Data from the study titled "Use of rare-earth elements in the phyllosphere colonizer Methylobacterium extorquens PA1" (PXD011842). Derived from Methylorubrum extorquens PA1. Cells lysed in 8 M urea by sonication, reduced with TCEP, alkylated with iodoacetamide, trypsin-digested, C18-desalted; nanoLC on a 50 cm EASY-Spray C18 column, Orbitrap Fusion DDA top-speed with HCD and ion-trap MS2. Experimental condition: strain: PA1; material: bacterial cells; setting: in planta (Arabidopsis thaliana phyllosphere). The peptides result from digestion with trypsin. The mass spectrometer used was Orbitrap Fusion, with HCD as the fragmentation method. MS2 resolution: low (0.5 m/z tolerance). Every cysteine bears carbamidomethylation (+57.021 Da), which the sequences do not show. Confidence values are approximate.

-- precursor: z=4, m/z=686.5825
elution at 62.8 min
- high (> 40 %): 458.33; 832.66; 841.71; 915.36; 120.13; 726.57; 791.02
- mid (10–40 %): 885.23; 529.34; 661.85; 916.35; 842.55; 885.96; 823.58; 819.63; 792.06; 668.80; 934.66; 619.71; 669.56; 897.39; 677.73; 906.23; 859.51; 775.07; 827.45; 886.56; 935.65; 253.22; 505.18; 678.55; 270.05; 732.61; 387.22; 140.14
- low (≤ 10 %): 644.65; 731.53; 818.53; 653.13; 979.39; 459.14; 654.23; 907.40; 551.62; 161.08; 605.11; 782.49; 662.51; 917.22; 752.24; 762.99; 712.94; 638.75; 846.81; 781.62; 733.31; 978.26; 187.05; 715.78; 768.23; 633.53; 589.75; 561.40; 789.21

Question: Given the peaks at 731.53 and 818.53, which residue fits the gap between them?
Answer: The gap is 87.00, which matches serine (S), residue mass 87.03.

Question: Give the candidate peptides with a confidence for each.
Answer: DHKDERLDEALEETFPSSDPVSVK
Posterior probability: 99%

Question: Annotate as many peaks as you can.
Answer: immonium F (120.13); b2 (253.22); y9^2 (458.33); b8^2 (505.18); y5 (529.34); b11^2 (661.85); b12^2 (726.57); y7 (731.53); y14^2 (768.23); b13^2 (791.02); y8 (818.53); b14-H2O^2 (832.66); b14^2 (841.71); y9-H2O (897.39); y9 (915.36); y9+i (916.35)

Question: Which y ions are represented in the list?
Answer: y5, y7, y8, y9 and y14.